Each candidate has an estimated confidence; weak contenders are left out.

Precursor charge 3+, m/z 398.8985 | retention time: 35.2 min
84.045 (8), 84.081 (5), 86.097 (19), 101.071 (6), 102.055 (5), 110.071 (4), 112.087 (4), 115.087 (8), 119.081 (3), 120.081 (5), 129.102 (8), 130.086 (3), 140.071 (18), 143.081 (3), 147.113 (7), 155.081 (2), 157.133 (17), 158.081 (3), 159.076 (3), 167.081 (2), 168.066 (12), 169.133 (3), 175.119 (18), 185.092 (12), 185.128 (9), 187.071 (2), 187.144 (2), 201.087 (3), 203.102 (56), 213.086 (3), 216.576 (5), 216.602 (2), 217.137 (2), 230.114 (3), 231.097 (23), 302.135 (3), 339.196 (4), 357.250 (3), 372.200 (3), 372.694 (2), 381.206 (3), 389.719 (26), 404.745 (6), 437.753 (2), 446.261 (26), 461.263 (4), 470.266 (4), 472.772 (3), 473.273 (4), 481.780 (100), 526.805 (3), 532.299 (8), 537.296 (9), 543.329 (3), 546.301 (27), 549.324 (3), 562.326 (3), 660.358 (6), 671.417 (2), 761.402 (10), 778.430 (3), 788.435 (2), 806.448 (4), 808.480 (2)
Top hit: AALMHKWPLK
Assignment confidence: 0.90
Not ruled out: none found
Chemical formula: C57H91N15O11S; Precursor mass error: -0.5 ppm; Intensity explained: 15%; Bond coverage: 8 of 9; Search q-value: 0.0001; Protein's organism: Mus musculus; Neutral mass: 1193.674 Da; Residues whose order the peaks leave open: P8-L9
Interpreted peaks:
  147.113 y1
  357.250 y3
  543.329 y4
  671.417 y5
  808.480 y6
  404.745 y6++
  470.266 y7++
  526.805 y8++
  562.326 y9++
  143.081 b2
  129.102 y1-H2O
  130.086 y1-NH3
  115.087 a2
  84.081 Imm-K-NH3
  86.097 Imm-L/I
  110.071 Imm-H

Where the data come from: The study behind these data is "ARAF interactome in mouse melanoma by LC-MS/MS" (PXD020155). Species of origin: Mus musculus. Sample details: strain: NRAS-mutated mouse melanoma cells; material: cultured melanoma cells; medium: HAM F-12 with 10% fetal bovine serum; extract: anti-ARAF immunoprecipitation, on-bead tryptic digest. Proteins were cut into peptides with trypsin. Data were collected with HCD fragmentation on Q Exactive HF-X.